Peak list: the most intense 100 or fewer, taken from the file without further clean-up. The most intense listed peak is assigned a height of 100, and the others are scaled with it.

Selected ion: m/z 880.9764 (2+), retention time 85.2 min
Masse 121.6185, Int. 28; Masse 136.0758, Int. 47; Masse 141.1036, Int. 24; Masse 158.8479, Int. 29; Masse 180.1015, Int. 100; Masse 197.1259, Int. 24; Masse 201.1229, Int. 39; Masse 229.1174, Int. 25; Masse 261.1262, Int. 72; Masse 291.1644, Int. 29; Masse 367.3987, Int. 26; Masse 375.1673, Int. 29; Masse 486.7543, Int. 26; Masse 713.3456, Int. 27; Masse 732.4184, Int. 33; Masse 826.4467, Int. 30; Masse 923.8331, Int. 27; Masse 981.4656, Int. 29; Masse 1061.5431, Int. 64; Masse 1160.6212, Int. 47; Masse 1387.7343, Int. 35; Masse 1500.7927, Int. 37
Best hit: IM[+15.9949]LNLVDDVTNLLGSK (fairly confident, 90%)
Modified residues: oxidation on M2
Elemental formula: C76H133N19O26S
Theoretical neutral mass: 1759.9390 Da
Matched intensity: 40%
Bond coverage: 6 of 15
Protein's organism: Aspergillus brasiliensis
Fragment annotation:
261.1262	b2
1061.5431	y10
1160.6212	y11
1387.7343	y13
732.4184	y7
291.1644	y3
375.1673	internal-M[+15.9949]LN
197.1259	b2-64

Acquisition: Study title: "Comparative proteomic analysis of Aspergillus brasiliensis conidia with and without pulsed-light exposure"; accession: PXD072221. The sample analysed here came from Aspergillus brasiliensis CBS 101740. Conditions of this sample: strain: CBS 101740; material: conidia; treatment: pulsed light; dose: 1.24 J/cm2. The protein sample was treated with trypsin for digestion. The instrument in this experiment was Q Exactive HF.